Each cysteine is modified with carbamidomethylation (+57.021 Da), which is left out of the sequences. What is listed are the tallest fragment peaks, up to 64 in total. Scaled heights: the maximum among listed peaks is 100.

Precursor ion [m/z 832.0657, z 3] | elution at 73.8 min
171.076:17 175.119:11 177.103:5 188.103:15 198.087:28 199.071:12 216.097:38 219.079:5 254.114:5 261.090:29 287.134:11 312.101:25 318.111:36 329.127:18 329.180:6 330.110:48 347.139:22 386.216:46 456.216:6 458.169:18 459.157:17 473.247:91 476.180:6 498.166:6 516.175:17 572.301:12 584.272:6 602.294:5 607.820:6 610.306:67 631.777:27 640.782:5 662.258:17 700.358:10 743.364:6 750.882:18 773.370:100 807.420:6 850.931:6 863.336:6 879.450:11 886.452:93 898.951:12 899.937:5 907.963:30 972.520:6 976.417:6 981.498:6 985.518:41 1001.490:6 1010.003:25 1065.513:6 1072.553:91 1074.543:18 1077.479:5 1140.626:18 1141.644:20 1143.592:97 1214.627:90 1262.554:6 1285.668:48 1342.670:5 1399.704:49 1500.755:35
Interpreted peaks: y1 +R 175.119 | y3 +PN 386.216 | y4 +S 473.247 | y5 +H 610.306 | y6 +Y 773.370 | y7 +I 886.452 | y8 +V 985.518 | y9 +S 1072.553 | y10 +A 1143.592 | y10(2+) 572.301 | y11 +A 1214.627 | y11(2+) 607.820 | y12 +A 1285.668 | y13 +N 1399.704 | y13(2+) 700.358 | y14 +T 1500.755 | y14(2+) 750.882 | y15(2+) +L 807.420 | y16(2+) +S 850.931 | y17(2+) +G 879.450 | y18(2+) +G 907.963 | y19(2+) +F 981.498 | y20(2+) +G 1010.003 | b2 +QS 216.097 | b3 +M 347.139 | b4 +E 476.180 | y4-NH3 456.216 | y18-H2O(2+) 898.951 | y20-NH3(2+) 1001.490 | y21-H2O(2+) 1065.513 | b2-H2O 198.087 | b2-NH3 199.071 | b3-H2O 329.127 | b3-NH3 330.110 | b4-H2O 458.169 | b4-NH3 459.157 | b5-NH3 516.175 | b6-H2O 662.258 | b9-H2O 863.336 | b10-H2O 976.417 | b11-H2O 1077.479 | b13-H2O 1262.554 | a2 188.103 | int SM 219.079 | int ME 261.090 | int TNA 287.134 | int MEG 318.111 | int LTN 329.180
Best match: QSMEGFGGSLTNAAASVIYHSPNR
Match confidence: very high
Precursor mass error: +1.8 ppm
Intensity explained: 89%
Residues the ladder does not order: Q1-S2, P22-N23

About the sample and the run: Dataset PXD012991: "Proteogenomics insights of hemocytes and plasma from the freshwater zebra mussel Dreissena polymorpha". The material is from Dreissena polymorpha. Protease for the digest: trypsin. The measurements were made on Q Exactive.